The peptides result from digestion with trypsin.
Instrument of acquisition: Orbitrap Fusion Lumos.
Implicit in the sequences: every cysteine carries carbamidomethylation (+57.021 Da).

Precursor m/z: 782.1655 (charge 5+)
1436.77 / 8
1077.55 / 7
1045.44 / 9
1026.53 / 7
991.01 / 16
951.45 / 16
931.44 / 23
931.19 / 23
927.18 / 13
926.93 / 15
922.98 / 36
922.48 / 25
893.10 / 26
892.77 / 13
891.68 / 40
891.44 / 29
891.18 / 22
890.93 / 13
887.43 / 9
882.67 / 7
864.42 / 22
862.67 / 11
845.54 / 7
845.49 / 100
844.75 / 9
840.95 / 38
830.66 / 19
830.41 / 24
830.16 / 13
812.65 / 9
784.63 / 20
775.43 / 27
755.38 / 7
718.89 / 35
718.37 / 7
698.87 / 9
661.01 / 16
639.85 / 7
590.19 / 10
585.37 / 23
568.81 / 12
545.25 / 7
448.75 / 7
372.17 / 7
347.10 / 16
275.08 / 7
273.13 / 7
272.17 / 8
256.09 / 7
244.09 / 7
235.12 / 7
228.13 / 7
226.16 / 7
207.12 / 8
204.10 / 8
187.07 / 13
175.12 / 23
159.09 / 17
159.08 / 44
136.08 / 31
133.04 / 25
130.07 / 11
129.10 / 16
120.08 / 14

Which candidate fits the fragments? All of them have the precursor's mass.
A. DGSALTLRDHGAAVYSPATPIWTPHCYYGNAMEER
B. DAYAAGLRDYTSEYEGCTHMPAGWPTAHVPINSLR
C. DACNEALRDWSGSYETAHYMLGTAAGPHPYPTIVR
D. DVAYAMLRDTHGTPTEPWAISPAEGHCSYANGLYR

Option C, DACNEALRDWSGSYETAHYMLGTAAGPHPYPTIVR. The matched b and y ions number 4 for A, 2 for B, 20 for C and 1 for D.

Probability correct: 99%
Peak assignments: 845.49 [y7], 159.08 [a2], 840.95 [y16++], 922.98 [y17++ iso1], 718.89 [y14++], 136.08 [Y immonium], 775.43 [y15++], 893.10 [y25+++ iso1], 922.48 [y17++], 133.04 [C(cam) immonium], 175.12 [y1], 585.37 [y5], 159.09 [W immonium], 991.01 [y18++], 347.10 [b3], 661.01 [y18+++], 187.07 [b2], 892.77 [y25+++], 568.81 [y10++], 590.19 [b5], 844.75 [y23+++], 1045.44 [b9], 1436.77 [y14], 207.12 [internal-PH-CO], 275.08 [internal-CN], 235.12 [internal-PH], 244.09 [internal-NE], 1026.53 [y19++], 639.85 [y12++], 718.37 [y20+++], 545.25 [internal-HYML], 372.17 [internal-AHY]